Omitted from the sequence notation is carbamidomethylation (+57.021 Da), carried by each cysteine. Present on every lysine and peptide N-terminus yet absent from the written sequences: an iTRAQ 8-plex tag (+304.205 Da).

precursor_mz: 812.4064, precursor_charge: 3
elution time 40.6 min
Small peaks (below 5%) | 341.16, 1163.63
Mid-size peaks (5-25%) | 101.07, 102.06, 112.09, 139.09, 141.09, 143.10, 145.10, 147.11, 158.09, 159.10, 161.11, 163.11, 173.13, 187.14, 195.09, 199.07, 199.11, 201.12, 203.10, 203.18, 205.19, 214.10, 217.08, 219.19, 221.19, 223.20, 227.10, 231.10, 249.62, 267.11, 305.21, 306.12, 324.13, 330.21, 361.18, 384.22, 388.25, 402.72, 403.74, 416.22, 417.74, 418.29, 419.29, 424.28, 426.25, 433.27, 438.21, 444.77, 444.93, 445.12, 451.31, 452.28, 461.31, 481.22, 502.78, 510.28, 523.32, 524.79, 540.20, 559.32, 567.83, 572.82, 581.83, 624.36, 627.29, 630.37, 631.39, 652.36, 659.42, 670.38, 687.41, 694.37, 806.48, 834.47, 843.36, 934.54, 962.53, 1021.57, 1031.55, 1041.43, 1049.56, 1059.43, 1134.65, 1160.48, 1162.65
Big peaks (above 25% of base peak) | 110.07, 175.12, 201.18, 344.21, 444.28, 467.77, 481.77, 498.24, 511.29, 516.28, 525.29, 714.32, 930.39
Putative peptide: RPEFQSLLTESESEHGER, probability 0.99
Molecular formula: C96[13C]7H163N30[15N]O37 | Calculated mass: 2434.2031 Da | Precursor error: -2.4 ppm | Explained intensity: 61% | Bond coverage: 15 of 17 | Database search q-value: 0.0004 | Source protein: RCG25289 (Epm2aip1, A6I3J2) | Precursor neutral mass: 2434.197 Da | Order taken from the database: P2-E3, G16-E17
Fragment matches: 101.07 -> immonium Q, 102.06 -> immonium E, 110.07 -> immonium H, 112.09 -> immonium R-NH3, 158.09 -> y1-NH3, 173.13 -> internal SL-CO, 175.12 -> y1, 195.09 -> internal HG, 199.07 -> internal ES-H2O, 199.11 -> internal PE-CO, 201.12 -> internal SL, 203.10 -> internal TE-CO, 217.08 -> internal ES, 227.10 -> internal PE, 231.10 -> internal TE, 249.62 -> y4^2, 267.11 -> internal EH, 305.21 -> tag ion, 306.12 -> internal EHG-H2O, 324.13 -> internal EHG, 344.21 -> b3^2, 361.18 -> y3, 417.74 -> b4^2, 461.31 -> b1, 481.22 -> y4-NH3, 481.77 -> b5^2, 498.24 -> y4, 516.28 -> b6-H2O^2, 525.29 -> b6^2, 572.82 -> b7-H2O^2, 581.83 -> b7^2, 627.29 -> y5, 659.42 -> a3, 670.38 -> b3-NH3, 687.41 -> b3, 714.32 -> y6, 806.48 -> a4, 834.47 -> b4, 843.36 -> y7, 930.39 -> y8, 934.54 -> a5, 962.53 -> b5, 1021.57 -> a6, 1031.55 -> b6-H2O, 1041.43 -> y9-H2O, 1049.56 -> b6, 1059.43 -> y9, 1134.65 -> a7, 1160.48 -> y10, 1162.65 -> b7

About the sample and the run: organism=Rattus rattus. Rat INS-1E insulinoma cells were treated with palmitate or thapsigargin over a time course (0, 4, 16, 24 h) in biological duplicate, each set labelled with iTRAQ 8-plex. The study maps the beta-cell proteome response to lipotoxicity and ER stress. Recorded for this sample: material: INS-1E insulinoma cells; strain: INS-1E. The digestion used trypsin. Measured on LTQ Orbitrap Velos (HCD).